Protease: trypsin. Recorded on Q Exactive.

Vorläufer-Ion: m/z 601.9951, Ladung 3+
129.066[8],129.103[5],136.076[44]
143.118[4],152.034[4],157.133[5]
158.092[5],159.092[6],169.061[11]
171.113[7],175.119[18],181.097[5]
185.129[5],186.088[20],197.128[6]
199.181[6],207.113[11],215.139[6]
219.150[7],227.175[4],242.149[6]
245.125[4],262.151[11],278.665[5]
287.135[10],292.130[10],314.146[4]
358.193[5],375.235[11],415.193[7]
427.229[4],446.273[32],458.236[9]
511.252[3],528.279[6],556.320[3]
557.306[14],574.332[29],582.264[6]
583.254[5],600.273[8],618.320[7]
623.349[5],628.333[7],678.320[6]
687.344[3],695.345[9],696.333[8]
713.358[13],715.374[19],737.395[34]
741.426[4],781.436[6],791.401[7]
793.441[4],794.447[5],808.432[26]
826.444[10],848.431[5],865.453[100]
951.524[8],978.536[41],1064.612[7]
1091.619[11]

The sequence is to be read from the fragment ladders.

Precursor (3+) at m/z 601.9951: neutral mass 1802.963 Da.

y ions in order from the C-terminus, measured from water plus a proton (19.018):
y1 175.119: +156.101 = R
y2 262.151: +87.032 = S
y3 375.235: +113.084 = L/I
y4 446.273: +71.038 = A
y5 574.332: +128.059 = Q
y6 737.395: +163.063 = Y
y7 808.432: +71.037 = A
y8 865.453: +57.021 = G
y9 978.536: +113.083 = L/I
y10 1091.619: +113.083 = L/I
The last y ion falls 712.35 short of MH+, which corresponds to a gap, left open

b series (read from the N-terminus; start 1.007, a proton):
b2 186.088: +185.081 = maybe A + N, or G + Q; order not shown
b3 287.135: +101.047 = T
b? 600.273: +313.138 = a gap, left open
b? 713.358: +113.085 = L/I
b? 826.444: +113.086 = L/I

Putting the steps together: (185.081 Da)T(313.138 Da)LLLGAYQALSR. This is not a full sequence. L stands for leucine or isoleucine, which have the same mass.

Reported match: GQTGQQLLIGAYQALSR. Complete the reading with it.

185.081 = GQ (calculated 185.080)
313.138 = GQQ (calculated 313.139)
Whole peptide: calculated 1802.964 Da, measured 1802.963.

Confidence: very strong, 99%
Marked peaks:
- y1, 175.119
- y2, 262.151
- y3, 375.235
- y4, 446.273
- y5, 574.332
- y6, 737.395
- y7, 808.432
- y8, 865.453
- y9, 978.536
- y10, 1091.619
- b2, 186.088
- b3, 287.135
- b6, 600.273
- b7, 713.358
- b8, 826.444
- y2-NH3, 245.125
- y5-H2O, 556.320
- y5-NH3, 557.306
- y5-H2O^2, 278.665
- y7-NH3, 791.401
- y8-NH3, 848.431
- b2-NH3, 169.061
- b6-H2O, 582.264
- b7-H2O, 695.345
- b7-NH3, 696.333
- a2, 158.092
- internal GA, 129.066
- internal IG-CO, 143.118
- internal AL-CO, 157.133
- internal IG, 171.113
- internal AL, 185.129
- internal LL-CO, 199.181
- internal LL, 227.175
- internal QL, 242.149
- internal YQ, 292.130
- internal GQQ, 314.146
- internal QTGQ, 415.193
- internal GQQL, 427.229
- imm(Y), 136.076